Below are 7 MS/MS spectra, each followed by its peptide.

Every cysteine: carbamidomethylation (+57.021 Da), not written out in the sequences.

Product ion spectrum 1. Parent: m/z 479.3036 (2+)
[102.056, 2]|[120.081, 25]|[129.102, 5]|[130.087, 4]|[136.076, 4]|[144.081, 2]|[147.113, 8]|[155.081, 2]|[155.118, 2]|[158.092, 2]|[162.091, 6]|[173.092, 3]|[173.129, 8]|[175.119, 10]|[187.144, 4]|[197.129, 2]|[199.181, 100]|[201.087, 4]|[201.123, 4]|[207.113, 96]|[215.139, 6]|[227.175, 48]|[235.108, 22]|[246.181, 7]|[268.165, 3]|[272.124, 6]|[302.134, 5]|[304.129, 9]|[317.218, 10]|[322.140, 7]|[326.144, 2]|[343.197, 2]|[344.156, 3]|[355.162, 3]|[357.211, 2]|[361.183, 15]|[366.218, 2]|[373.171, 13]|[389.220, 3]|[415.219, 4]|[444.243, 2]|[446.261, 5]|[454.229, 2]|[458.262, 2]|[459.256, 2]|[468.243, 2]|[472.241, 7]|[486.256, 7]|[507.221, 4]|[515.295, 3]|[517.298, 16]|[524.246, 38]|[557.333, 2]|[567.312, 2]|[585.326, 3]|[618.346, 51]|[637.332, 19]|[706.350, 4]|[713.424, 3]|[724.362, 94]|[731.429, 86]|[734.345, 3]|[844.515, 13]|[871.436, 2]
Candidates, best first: {"LLITAEAVK": "99%"}
Mass error: +2.1 ppm
Intensity explained: 49%
Marked peaks: {"199.181": "a2", "731.429": "y7", "618.346": "y6", "227.175": "b2", "517.298": "y5", "844.515": "y8", "373.171": "int. TAEA", "317.218": "y3", "147.113": "y1", "246.181": "y2", "215.139": "int. IT", "272.124": "int. AEA", "129.102": "y1-H2O", "302.134": "int. TAE", "446.261": "y4", "201.087": "int. AE", "415.219": "int. ITAE", "187.144": "int. IT-CO", "130.087": "y1-NH3", "173.092": "int. TA", "713.424": "y7-H2O", "197.129": "int. IT-H2O", "366.218": "y7 2+", "155.081": "int. TA-H2O", "357.211": "y7-H2O 2+", "102.056": "imm E"}

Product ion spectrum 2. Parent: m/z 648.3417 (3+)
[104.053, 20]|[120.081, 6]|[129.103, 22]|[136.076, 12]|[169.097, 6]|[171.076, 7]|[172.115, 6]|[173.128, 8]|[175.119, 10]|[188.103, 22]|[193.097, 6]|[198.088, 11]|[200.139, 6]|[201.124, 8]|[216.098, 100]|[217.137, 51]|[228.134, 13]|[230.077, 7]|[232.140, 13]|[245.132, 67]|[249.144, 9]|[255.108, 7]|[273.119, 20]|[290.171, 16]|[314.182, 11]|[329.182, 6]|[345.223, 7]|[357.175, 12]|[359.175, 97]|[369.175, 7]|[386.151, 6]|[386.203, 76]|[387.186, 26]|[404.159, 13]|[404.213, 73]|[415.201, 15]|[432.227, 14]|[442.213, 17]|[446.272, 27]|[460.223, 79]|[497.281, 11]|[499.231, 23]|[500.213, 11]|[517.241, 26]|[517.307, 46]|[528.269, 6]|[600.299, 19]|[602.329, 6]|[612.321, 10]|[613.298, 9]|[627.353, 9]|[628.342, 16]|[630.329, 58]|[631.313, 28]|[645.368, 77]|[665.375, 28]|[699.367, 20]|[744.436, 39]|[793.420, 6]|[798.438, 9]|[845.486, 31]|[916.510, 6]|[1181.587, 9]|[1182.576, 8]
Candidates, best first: {"AKDDGIVVDNATVQATLGR": "90%"}
Mass error: -4.5 ppm
Intensity explained: 30%
Marked peaks: {"645.368": "y6", "386.203": "int. NATV", "517.307": "y5", "744.436": "y7", "845.486": "y8", "446.272": "y4", "699.367": "b7", "600.299": "b6", "628.342": "y6-NH3", "232.140": "y2", "314.182": "y6-H2O 2+", "175.119": "y1", "627.353": "y6-H2O", "798.438": "b8", "1181.587": "b12-H2O", "345.223": "y3", "329.182": "int. TVQ", "200.139": "b2"}

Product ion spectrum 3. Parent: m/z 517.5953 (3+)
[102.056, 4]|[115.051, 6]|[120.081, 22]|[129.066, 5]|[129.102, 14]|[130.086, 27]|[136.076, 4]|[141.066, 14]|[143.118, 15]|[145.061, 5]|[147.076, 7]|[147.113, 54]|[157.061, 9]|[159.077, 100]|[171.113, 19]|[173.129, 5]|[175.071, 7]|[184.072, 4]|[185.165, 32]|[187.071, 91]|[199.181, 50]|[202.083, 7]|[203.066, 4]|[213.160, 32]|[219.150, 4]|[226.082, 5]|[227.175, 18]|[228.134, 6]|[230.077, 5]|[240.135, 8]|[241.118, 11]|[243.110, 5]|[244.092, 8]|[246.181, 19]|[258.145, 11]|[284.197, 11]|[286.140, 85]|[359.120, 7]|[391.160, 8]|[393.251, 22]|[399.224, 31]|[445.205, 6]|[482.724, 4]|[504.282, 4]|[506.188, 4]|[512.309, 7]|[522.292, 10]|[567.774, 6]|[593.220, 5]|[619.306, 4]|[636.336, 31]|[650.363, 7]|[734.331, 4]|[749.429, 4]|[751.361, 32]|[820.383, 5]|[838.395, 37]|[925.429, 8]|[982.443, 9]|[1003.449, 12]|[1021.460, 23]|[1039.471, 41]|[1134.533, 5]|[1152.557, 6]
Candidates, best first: {"DAVLLGGSSDNEFVK": "99%"}
Mass error: +1.1 ppm
Intensity explained: 92%
Marked peaks: {"159.077": "a2", "187.071": "b2", "286.140": "b3", "147.113": "y1", "199.181": "int. LL-CO", "1039.471": "y10", "838.395": "y7", "185.165": "int. VL-CO", "213.160": "int. VL", "751.361": "y6", "636.336": "y5", "399.224": "b4", "130.086": "y1-NH3", "1021.460": "y10-H2O", "120.081": "imm F", "393.251": "y3", "246.181": "y2", "171.113": "int. AV", "227.175": "int. LL", "143.118": "int. AV-CO", "129.102": "y1-H2O", "284.197": "int. AVL", "258.145": "a3", "522.292": "y4", "982.443": "y9", "157.061": "int. SS-H2O", "925.429": "y8", "244.092": "int. NE", "391.160": "int. NEF", "175.071": "int. SS", "359.120": "int. DNE", "512.309": "b5", "202.083": "int. GGS", "147.076": "int. SS-CO", "1152.557": "y11", "228.134": "int. LGG", "115.051": "int. GG", "567.774": "y11-H2O 2+", "1134.533": "y11-H2O", "820.383": "y7-H2O", "230.077": "int. DN", "145.061": "int. GS", "226.082": "int. NE-H2O", "734.331": "y6-NH3", "102.056": "imm E", "203.066": "int. SD", "506.188": "int. DNEF", "184.072": "int. GGS-H2O", "504.282": "y4-H2O", "482.724": "y9-H2O 2+", "619.306": "y5-NH3"}

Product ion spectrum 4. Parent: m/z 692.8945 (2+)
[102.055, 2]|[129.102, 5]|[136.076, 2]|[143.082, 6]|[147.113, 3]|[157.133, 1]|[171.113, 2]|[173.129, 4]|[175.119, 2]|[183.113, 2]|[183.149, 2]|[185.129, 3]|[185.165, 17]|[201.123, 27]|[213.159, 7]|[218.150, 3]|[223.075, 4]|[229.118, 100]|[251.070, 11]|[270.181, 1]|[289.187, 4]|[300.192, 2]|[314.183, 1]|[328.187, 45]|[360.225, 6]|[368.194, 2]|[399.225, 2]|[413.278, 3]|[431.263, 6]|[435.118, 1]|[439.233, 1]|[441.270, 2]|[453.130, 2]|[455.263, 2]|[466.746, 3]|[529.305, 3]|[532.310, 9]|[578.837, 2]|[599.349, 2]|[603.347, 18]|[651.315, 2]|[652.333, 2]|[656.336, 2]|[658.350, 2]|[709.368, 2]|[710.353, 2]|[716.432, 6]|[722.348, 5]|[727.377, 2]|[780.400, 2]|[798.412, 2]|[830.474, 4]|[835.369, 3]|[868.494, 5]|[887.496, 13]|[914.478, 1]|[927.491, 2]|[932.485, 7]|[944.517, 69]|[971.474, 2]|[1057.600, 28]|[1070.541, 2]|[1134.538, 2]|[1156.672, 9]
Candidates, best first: {"VEVIGGNIATAAAAK": "99%"}
Mass error: +1.6 ppm
Intensity explained: 83%
Marked peaks: {"229.118": "b2", "944.517": "y11", "328.187": "b3", "1057.600": "y12", "201.123": "a2", "603.347": "y7", "185.165": "int. VI-CO", "887.496": "y10", "1156.672": "y13", "532.310": "y6", "213.159": "int. VI", "716.432": "y8", "431.263": "y5", "360.225": "y4", "143.082": "int. AA", "129.102": "y1-H2O", "830.474": "y9", "289.187": "y3", "413.278": "a4", "218.150": "y2", "529.305": "y12 2+", "185.129": "int. IA", "147.113": "y1", "300.192": "a3", "441.270": "b4", "102.055": "imm E", "927.491": "y11-NH3", "399.225": "int. EVIG", "578.837": "y13 2+", "171.113": "int. IG", "652.333": "b7-NH3", "157.133": "int. IA-CO", "270.181": "int. VIG"}

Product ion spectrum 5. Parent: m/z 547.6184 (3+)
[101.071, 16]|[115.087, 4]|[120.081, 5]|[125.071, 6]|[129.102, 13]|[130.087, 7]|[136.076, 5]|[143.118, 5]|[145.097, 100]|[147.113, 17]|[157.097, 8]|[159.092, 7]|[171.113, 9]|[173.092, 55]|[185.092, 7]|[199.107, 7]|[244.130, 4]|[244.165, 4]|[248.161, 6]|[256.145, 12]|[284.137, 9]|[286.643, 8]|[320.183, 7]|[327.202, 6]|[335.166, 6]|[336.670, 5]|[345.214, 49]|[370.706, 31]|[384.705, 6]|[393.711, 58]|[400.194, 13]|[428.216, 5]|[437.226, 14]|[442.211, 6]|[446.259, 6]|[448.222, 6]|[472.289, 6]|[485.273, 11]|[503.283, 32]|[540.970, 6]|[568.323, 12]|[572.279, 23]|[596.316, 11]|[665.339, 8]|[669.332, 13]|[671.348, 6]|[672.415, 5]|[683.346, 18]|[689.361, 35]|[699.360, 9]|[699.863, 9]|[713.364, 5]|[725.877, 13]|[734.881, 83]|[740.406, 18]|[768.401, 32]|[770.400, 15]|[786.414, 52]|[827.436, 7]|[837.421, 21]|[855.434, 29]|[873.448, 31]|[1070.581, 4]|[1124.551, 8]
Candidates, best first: {"TAAGRDPVSPWGTPTK": "99%"}
Mass error: +0.9 ppm
Intensity explained: 84%
Marked peaks: {"145.097": "a2", "734.881": "y14 2+", "393.711": "y7 2+", "173.092": "b2", "786.414": "y7", "345.214": "y3", "689.361": "y6", "503.283": "y5", "768.401": "b8", "873.448": "y8", "855.434": "b9", "572.279": "b6", "837.421": "b9-H2O", "740.406": "a8", "147.113": "y1", "770.400": "y15 2+", "437.226": "y8 2+", "400.194": "int. AGRD", "669.332": "b7", "725.877": "y14-H2O 2+", "129.102": "y1-H2O", "256.145": "int. PW-CO", "485.273": "y5-H2O", "171.113": "int. TP-CO", "699.863": "y13 2+ M+1", "699.360": "y13 2+", "284.137": "int. PW", "157.097": "int. SP-CO", "286.643": "b6 2+", "185.092": "int. SP", "159.092": "imm W", "199.107": "int. TP", "827.436": "a9", "130.087": "y1-NH3", "327.202": "y3-H2O", "446.259": "y4", "442.211": "int. PWGT", "384.705": "b8 2+", "671.348": "y6-H2O", "335.166": "b7 2+", "248.161": "y2", "336.670": "y6-NH3 2+", "428.216": "b9 2+", "244.130": "b3"}

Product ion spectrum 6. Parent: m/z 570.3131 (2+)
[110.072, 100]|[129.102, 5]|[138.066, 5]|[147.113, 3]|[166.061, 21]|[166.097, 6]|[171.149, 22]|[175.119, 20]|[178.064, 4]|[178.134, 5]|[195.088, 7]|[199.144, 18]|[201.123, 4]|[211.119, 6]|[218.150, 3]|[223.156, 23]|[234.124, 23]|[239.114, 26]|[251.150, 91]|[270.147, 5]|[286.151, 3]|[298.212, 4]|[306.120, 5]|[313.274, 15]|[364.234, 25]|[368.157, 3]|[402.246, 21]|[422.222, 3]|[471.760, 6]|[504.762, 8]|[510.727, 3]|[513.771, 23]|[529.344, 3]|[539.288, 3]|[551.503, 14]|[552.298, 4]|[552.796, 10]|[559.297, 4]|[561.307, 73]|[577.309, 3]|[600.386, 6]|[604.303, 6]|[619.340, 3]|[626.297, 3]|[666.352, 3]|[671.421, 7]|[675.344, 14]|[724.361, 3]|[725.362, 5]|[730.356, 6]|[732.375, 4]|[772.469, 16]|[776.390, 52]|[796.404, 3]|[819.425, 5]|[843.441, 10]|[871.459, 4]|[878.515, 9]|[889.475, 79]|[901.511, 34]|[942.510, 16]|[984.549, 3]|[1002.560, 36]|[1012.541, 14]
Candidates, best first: {"HTETAALLQR": "99%"}
Mass error: +1.9 ppm
Intensity explained: 35%
Marked peaks: {"110.072": "imm H", "561.307": "parent-H2O 2+", "1002.560": "y9", "901.511": "y8", "239.114": "b2", "175.119": "y1", "772.469": "y7", "671.421": "y6", "600.386": "y5", "211.119": "a2", "298.212": "int. ALL", "984.549": "y9-H2O", "724.361": "b7", "368.157": "b3", "529.344": "y4", "286.151": "y2-NH3"}
Probably co-isolated: LHLTASDGAVR (2+, m/z 570.31): b2 251.150, b3 364.234, y4 402.246, y6 604.303, y7 675.344, y8 776.390, y9 889.475

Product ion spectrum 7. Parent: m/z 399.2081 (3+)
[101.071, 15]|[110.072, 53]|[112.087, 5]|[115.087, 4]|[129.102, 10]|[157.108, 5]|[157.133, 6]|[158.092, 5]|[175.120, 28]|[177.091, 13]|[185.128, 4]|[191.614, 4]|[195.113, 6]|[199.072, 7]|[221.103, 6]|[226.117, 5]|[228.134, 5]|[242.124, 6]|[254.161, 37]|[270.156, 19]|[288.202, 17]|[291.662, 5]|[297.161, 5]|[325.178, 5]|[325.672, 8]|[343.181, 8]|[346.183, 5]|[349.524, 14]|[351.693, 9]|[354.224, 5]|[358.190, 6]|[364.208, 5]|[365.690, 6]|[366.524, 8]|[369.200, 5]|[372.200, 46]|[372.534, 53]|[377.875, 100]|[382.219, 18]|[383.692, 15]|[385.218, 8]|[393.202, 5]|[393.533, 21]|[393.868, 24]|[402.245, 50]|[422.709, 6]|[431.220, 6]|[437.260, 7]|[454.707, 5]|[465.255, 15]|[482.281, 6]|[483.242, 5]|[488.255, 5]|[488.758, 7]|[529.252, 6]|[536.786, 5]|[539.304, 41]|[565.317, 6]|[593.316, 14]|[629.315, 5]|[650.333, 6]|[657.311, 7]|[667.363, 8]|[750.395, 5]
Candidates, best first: {"RPQM[Oxidation]QHNLR": "99%"}
Mass error: -1.3 ppm
Intensity explained: 65%
Marked peaks: {"377.875": "parent-CH4SO 3+", "110.072": "imm H", "402.245": "y3", "539.304": "y4", "254.161": "b2", "175.120": "y1", "393.868": "parent-NH3 3+ M+1", "393.533": "parent-NH3 3+", "270.156": "y4 2+", "382.219": "b3", "288.202": "y2", "465.255": "b4-CH4SO", "101.071": "imm Q", "593.316": "b5-CH4SO", "325.672": "y5-NH3 2+", "667.363": "y5", "385.218": "y3-NH3", "657.311": "b5", "529.252": "b4", "650.333": "y5-NH3", "157.108": "y1-H2O", "364.208": "b3-H2O", "112.087": "imm R-NH3", "750.395": "y6-CH4SO", "354.224": "a3", "158.092": "y1-NH3", "226.117": "int. PQ", "228.134": "int. NL", "454.707": "b7 2+", "629.315": "a5", "393.202": "parent-H2O 3+", "191.614": "b3 2+"}

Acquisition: Species listed for the study: Homo sapiens and Burkholderia thailandensis. Protease for the digest: trypsin. Run on Q Exactive.